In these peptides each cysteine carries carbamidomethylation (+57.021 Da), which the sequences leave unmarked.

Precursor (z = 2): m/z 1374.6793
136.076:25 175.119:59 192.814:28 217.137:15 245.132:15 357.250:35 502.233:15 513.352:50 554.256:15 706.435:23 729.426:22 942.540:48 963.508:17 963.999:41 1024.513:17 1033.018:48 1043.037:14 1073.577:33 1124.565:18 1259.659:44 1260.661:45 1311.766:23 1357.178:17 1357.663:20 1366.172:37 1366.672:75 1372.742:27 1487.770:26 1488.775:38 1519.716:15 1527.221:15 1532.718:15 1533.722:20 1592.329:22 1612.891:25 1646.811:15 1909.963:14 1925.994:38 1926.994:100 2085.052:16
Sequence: LMEQYGTPNNIDIWMGGVSEPLKR (probable)
Formula: C121H190N32O37S2
Precursor error: +1.1 ppm
Intensity explained: 54%
Source protein: Myeloperoxidase (MPO, P05164)
Measured neutral mass: 2747.344 Da
Ions assigned: 175.119 (y1), 513.352 (y4), 729.426 (y6), 942.540 (y9), 1073.577 (y10), 1259.659 (y11), 1372.742 (y12), 1487.770 (y13), 1925.994 (y17), 963.508 (y17 2+), 245.132 (b2), 502.233 (b4), 217.137 (a2), 1366.172 (prec-NH3 2+), 554.256 (int. PNNID), 136.076 (Imm-Y), 1260.661 (y11 isotope), 1366.672 (prec-NH3 2+ isotope), 1488.775 (y13 isotope)

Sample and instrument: The sample derives from Homo sapiens. Sample conditions: material: saliva; clinical group: healthy; fraction: 4. enzyme=trypsin. The method of fragmentation was HCD.